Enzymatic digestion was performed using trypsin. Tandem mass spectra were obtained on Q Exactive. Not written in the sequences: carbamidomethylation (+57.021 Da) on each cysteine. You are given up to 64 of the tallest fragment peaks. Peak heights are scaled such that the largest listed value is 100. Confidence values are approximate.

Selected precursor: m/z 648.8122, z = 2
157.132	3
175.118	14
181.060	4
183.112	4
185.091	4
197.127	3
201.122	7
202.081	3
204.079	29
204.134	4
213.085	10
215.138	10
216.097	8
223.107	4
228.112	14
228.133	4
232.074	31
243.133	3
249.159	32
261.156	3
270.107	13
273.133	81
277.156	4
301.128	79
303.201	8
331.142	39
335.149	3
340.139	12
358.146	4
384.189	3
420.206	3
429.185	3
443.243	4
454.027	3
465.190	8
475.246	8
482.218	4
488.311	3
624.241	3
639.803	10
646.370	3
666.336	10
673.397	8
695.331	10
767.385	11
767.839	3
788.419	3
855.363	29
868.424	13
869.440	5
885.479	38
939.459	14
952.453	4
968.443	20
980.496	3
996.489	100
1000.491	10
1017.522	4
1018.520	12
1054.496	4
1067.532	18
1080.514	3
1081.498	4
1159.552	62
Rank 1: HYGATTAIFCR - 0.99
Mass error: +1.4 ppm
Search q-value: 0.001
Neutral mass: 1295.610 Da
Order taken from the database: A7-I8
Explained peaks: y1 175.12, a2 273.13, b2 301.13, y2 335.15, b3-H2O 340.14, b3 358.15, b4 429.19, y3-NH3 465.19, y3 482.22, parent-H2O++ 639.80, y5 666.34, y6 767.39, y7 868.42, y8 939.46, y9 996.49, y10 1159.55